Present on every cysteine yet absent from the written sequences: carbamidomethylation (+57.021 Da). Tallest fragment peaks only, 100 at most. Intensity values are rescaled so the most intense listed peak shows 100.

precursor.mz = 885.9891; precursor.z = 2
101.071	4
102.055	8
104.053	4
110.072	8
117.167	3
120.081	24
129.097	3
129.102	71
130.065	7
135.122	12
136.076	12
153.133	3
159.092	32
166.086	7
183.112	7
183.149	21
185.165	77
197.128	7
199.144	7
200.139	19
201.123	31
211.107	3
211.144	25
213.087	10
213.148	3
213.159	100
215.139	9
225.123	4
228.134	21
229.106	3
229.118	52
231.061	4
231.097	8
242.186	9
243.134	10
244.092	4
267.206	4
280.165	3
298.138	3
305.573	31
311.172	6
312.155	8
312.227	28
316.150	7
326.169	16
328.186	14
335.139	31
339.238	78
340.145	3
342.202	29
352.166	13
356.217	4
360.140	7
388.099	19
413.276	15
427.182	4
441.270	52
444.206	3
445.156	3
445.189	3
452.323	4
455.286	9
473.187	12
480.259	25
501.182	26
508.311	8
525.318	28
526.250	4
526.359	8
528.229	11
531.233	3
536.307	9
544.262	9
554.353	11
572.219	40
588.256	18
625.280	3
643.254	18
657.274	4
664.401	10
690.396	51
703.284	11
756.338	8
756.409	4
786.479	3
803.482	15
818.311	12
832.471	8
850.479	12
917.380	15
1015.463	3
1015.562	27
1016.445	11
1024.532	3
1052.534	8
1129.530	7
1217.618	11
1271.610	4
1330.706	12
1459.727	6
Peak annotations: immonium E = 102.055; immonium F = 120.081; immonium W = 159.092; y1 = 166.086; a2 = 185.165; b2 = 213.159; internal ISD-H2O = 298.138; b3 = 312.227; internal ISD = 316.150; internal PDL = 326.169; internal VVE = 328.186; internal PLK = 339.238; internal VEI = 342.202; y2 = 352.166; a4 = 413.276; b4 = 441.270; internal EISD = 445.189; internal LPLK = 452.323; y3 = 480.259; internal PLKW = 525.318; a5 = 526.359; internal PDLPL = 536.307; b5 = 554.353; internal PDLPLK = 664.401; y5 = 690.396; b7 = 756.409; y6 = 803.482; y8 = 1015.562; y10 = 1217.618; y11 = 1330.706
Peptide: LVVEISDPDLPLKWF
Probability correct: 0.99
Modifications: none
Formula: C86H131N17O23
Monoisotopic mass: 1769.9604 Da
Precursor error: +1.8 ppm
From protein: Myosin-binding protein C, fast-type (Mybpc2, Q5XKE0)
Location: 271-285
Measured neutral mass: 1769.964 Da

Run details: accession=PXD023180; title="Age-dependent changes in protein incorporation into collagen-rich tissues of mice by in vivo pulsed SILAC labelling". Taxonomy: Mus musculus. For digestion, trypsin was used. Frag. method: HCD.